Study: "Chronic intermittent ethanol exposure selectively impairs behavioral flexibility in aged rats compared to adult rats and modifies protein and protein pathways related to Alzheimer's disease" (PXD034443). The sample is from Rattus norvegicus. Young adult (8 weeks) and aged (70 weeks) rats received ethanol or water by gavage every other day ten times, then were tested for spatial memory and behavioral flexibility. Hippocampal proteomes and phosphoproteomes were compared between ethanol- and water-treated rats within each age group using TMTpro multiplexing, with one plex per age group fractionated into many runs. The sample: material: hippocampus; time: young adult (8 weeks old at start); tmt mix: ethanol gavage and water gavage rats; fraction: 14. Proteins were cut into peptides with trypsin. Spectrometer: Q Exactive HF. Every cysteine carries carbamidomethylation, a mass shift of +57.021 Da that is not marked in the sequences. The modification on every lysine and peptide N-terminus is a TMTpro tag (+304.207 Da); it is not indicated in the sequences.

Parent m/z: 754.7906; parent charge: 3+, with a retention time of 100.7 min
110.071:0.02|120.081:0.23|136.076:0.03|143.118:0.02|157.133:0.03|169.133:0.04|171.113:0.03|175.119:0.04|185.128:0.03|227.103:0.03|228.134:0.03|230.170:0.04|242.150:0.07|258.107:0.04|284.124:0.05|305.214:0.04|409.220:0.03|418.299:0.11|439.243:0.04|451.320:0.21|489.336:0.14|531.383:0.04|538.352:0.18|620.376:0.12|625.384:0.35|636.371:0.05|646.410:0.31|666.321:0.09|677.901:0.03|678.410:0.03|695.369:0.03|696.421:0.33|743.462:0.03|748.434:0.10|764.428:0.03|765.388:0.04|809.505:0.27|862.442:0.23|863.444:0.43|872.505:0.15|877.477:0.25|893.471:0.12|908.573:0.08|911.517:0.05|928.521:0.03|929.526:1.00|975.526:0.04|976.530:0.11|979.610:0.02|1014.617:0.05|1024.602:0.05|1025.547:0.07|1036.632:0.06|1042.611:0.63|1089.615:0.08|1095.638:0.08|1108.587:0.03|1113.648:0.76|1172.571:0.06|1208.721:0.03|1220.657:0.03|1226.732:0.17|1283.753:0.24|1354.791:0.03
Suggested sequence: ILDPEGLALGAVIASSK (almost certain, 99%)
PTMs: only the fixed ones | Molecular formula: C90[13C]14H178N20[15N]4O30 | Calculated monoisotopic mass: 2261.3492 Da | Precursor error: +0.3 ppm | Intensity explained: 68% | Backbone bonds with an ion: 16 of 16 | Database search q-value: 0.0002 | Observed mass: 2261.350 Da
Fragment ions: 451.32 y1 | 538.35 y2 | 625.38 y3 | 696.42 y4 | 809.51 y5 | 908.57 y6 | 979.61 y7 | 1036.63 y8 | 418.30 b1 | 531.38 b2 | 646.41 b3 | 743.46 b4 | 872.51 b5 | 929.53 b6 | 1042.61 b7 | 1113.65 b8 | 1226.73 b9 | 1283.75 b10 | 1354.79 b11 | 678.41 y4-H2O | 911.52 b6-H2O | 1024.60 b7-H2O | 1095.64 b8-H2O | 1208.72 b9-H2O | 1014.62 a7 | 143.12 internal GL-CO | 157.13 internal LA-CO | 171.11 internal GL | 185.13 internal LA | 227.10 internal PE | 228.13 internal GAV | 242.15 internal GLA | 284.12 internal PEG | 305.21 whole tag
Probably mixed in: LAMQEFM[+15.9949]ILPVGAESFR [z=3] - 175.12 y1 | 409.22 y3 | 489.34 b2 | 620.38 b3 | 666.32 y6 | 748.43 b4 | 765.39 y7 | 862.44 y8 | 877.48 b5 | 975.53 y9